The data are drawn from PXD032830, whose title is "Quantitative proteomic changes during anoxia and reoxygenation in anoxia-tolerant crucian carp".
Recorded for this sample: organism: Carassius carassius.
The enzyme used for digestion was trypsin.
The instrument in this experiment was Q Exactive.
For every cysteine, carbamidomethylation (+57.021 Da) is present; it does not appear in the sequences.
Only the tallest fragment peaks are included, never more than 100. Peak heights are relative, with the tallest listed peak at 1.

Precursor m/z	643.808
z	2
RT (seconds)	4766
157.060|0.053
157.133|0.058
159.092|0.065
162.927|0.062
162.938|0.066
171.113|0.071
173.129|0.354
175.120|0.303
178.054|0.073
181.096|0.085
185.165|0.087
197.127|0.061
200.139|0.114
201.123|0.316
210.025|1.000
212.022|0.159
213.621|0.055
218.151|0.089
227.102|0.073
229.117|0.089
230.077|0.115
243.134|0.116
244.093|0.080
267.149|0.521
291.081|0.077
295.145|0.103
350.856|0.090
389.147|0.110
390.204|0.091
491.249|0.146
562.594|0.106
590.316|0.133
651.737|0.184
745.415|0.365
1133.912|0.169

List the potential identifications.
  FFLCEVTGDAK (prob. 99%)

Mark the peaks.
200.139 y2-H2O, 201.123 y2-NH3, 218.151 y2, 244.093 int GDA, 267.149 a2, 295.145 b2, 390.204 y4, 491.249 y5, 590.316 y6

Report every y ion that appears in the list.
y2, y4, y5 and y6.

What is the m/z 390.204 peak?
The signal at m/z 390.204 is annotated y4: the last 4 residues (GDAK), charge 1+.

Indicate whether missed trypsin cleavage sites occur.
There are none.

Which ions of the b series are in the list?
b2.